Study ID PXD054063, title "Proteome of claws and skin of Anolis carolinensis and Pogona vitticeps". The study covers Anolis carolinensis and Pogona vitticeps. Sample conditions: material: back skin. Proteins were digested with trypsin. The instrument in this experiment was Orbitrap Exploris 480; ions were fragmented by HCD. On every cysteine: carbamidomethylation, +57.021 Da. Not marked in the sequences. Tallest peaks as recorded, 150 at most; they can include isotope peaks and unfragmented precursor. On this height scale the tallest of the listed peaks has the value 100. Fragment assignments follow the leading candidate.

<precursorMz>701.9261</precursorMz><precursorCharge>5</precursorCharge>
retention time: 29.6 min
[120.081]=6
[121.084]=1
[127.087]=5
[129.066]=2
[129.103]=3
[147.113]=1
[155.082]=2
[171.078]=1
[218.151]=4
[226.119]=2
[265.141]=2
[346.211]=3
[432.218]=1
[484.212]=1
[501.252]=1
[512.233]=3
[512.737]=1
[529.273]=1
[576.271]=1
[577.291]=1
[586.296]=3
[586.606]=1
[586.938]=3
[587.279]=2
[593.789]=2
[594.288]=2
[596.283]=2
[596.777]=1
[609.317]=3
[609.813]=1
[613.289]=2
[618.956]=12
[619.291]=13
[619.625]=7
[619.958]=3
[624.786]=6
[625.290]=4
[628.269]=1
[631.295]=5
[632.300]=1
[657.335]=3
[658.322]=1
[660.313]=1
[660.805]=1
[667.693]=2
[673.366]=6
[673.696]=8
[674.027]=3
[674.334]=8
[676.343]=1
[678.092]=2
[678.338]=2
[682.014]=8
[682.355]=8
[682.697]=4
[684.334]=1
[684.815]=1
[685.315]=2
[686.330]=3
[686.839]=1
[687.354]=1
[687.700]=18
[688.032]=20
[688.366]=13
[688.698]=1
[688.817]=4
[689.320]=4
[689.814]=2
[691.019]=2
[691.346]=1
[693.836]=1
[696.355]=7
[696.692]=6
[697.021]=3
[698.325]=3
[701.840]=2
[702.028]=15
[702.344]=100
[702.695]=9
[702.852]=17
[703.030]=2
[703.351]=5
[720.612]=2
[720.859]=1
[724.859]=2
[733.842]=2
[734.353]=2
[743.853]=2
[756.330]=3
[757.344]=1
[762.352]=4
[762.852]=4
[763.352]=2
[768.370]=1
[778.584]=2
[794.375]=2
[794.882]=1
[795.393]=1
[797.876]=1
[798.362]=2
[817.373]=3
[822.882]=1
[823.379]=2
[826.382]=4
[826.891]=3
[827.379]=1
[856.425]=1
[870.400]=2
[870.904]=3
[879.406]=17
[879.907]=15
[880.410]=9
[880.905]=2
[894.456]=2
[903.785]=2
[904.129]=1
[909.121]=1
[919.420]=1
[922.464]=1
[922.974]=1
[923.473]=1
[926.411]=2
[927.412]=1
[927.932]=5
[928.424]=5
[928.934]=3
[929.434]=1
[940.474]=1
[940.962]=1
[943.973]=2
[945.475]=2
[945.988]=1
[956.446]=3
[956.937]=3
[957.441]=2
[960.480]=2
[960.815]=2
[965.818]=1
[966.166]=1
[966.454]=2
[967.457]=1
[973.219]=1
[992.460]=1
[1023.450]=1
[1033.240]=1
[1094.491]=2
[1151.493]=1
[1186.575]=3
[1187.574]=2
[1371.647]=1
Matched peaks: [(120.081, "F immonium"), (121.084, "F immonium iso1"), (127.087, "internal GP-CO"), (129.066, "b2"), (129.103, "y1-H2O"), (147.113, "y1"), (155.082, "internal GP"), (171.078, "internal P(ox)G"), (218.151, "y2"), (226.119, "internal GPA"), (346.211, "y4"), (501.252, "internal PAGFAG"), (512.233, "b11²⁺"), (512.737, "b11²⁺ iso1"), (576.271, "b13²⁺"), (586.606, "y19³⁺"), (593.789, "y13²⁺"), (594.288, "y13²⁺ iso1"), (613.289, "y7-H2O"), (618.956, "y20³⁺"), (619.291, "y20³⁺ iso1"), (619.625, "y20³⁺ iso2"), (619.958, "y20³⁺ iso3"), (624.786, "b14²⁺"), (625.290, "b14²⁺ iso1"), (628.269, "internal P(ox)GDRGE"), (660.313, "b15²⁺"), (686.330, "y15²⁺"), (688.817, "b16²⁺"), (689.320, "b16²⁺ iso1"), (698.325, "parent-H2O⁵⁺"), (743.853, "y16²⁺"), (756.330, "b8"), (762.352, "b17²⁺"), (762.852, "b17²⁺ iso1"), (763.352, "b17²⁺ iso2"), (794.375, "y17²⁺"), (794.882, "y17²⁺ iso1"), (797.876, "b18²⁺"), (817.373, "y9"), (822.882, "y18²⁺"), (823.379, "y18²⁺ iso1"), (826.382, "b19²⁺"), (826.891, "b19²⁺ iso1"), (870.400, "y19-H2O²⁺"), (870.904, "y19-NH3²⁺"), (879.406, "y19²⁺"), (879.907, "y19²⁺ iso1"), (880.410, "y19²⁺ iso2"), (880.905, "y19²⁺ iso3"), (919.420, "y20-NH3²⁺"), (926.411, "b10"), (927.412, "b10 iso1"), (927.932, "y20²⁺"), (945.475, "y10"), (956.446, "y21²⁺"), (1023.450, "b11"), (1094.491, "b12"), (1186.575, "y13"), (1187.574, "y13 iso1"), (1371.647, "y15")]
Putative peptide: GAP(ox)GDRGEP(ox)GPAGPAGFAGPP(ox)GTDGQP(ox)GAKGEP(ox)GDAGAK
Est. probability: 60%
Competing matches: none of these 40%
Observed mass: 3504.594 Da